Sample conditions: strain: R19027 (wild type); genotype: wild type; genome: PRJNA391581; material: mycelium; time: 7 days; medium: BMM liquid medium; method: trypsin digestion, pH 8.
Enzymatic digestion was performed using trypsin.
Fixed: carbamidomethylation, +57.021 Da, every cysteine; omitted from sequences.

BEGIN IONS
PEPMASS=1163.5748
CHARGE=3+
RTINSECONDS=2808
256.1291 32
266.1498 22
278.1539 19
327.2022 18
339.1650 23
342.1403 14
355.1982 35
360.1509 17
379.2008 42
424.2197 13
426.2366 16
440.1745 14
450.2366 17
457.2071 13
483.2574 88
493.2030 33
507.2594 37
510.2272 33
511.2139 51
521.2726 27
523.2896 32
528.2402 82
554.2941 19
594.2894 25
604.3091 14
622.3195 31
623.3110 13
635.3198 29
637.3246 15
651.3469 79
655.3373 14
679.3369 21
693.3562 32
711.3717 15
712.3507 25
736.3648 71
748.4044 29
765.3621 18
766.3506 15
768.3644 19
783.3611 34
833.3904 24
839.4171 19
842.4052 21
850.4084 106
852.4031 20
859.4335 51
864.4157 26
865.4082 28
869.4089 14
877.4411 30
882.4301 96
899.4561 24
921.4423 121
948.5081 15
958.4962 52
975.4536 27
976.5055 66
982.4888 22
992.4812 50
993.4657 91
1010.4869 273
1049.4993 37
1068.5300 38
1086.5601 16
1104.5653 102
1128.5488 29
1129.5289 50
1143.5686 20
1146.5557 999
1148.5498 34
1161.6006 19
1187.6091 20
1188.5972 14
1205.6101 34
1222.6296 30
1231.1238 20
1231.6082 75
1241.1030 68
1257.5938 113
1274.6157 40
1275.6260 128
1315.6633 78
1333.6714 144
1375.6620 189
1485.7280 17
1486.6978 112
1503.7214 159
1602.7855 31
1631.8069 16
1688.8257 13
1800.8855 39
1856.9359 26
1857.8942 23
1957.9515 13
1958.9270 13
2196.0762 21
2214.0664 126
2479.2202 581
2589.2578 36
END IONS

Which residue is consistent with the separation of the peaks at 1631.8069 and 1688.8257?
Delta = 57.0188; match: glycine (G) (residue mass 57.0215).

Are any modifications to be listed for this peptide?
Negative.

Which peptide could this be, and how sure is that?
ASSNPAPSAVQPPAPSATGPTVQTQPQANTQQTMK - 99%

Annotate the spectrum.
ion	m/z
y10	1146.5557
y24	2479.2202
b11	1010.4869
y12	1375.6620
y13	1503.7214
b14	1275.6260
y21	2214.0664
y8	921.4423
y11-NH3	1257.5938
y13-NH3	1486.6978
y7	850.4084
b10	882.4301
b11-NH3	993.4657
internal-PSAVQ	483.2574
b6	528.2402
y24-NH3++	1231.6082
y6	736.3648
b6-NH3	511.2139
b11-H2O	992.4812
y10-NH3	1129.5289
y3	379.2008
y11	1274.6157
y16	1800.8855
y4	507.2594
y9	1049.4993
y25-H2O	2589.2578
internal-PSAV	355.1982
b9	783.3611
b6-H2O	510.2272
internal-PAPSAV	523.2896
internal-APS	256.1291
y14	1602.7855
y5	635.3198
y10-H2O	1128.5488
b10-NH3	865.4082
internal-PPAPSA	521.2726
b10-H2O	864.4157
y7-NH3	833.3904
y17	1857.8942
internal-PAP	266.1498
a11	982.4888
y21-H2O	2196.0762
y12-H2O++	679.3369
y2	278.1539
b4	360.1509
internal-PPAPS	450.2366
internal-PTVQ	426.2366
b18	1631.8069
b5-NH3	440.1745
internal-PTVQTQ	655.3373
b4-H2O	342.1403
internal-PAPSA	424.2197
b19	1688.8257
b5	457.2071